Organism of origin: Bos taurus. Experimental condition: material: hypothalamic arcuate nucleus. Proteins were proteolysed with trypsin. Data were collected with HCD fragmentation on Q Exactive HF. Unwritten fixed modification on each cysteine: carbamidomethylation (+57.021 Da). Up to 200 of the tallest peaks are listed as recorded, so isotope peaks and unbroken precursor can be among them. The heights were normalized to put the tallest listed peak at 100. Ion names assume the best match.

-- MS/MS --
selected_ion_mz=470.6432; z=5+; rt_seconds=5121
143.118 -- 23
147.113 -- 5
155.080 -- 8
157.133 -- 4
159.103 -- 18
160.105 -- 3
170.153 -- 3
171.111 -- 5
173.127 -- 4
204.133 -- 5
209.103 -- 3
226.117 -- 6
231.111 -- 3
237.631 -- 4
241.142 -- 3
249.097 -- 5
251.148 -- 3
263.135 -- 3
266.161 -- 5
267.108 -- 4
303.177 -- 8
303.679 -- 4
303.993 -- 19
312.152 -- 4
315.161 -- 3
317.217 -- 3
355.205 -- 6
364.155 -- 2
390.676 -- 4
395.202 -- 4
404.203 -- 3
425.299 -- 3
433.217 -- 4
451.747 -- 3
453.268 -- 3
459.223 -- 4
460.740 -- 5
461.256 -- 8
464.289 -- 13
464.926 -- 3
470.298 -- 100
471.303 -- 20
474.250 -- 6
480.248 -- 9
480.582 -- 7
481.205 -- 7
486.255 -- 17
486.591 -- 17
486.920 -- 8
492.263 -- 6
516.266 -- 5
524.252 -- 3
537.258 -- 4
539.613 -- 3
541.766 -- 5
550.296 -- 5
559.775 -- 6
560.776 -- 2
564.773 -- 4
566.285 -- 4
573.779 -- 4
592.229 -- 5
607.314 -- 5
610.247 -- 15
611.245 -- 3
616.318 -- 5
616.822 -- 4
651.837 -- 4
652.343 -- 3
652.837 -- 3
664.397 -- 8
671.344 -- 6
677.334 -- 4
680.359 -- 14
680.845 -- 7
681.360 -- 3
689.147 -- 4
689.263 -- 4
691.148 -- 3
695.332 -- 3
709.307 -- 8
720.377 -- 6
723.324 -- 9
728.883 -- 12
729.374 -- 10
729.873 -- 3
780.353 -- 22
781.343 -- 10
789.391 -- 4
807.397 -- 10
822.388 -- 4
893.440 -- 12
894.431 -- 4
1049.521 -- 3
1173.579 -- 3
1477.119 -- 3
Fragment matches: no ion series assigned
Likeliest peptide: unknown
Neutral mass: 2348.180 Da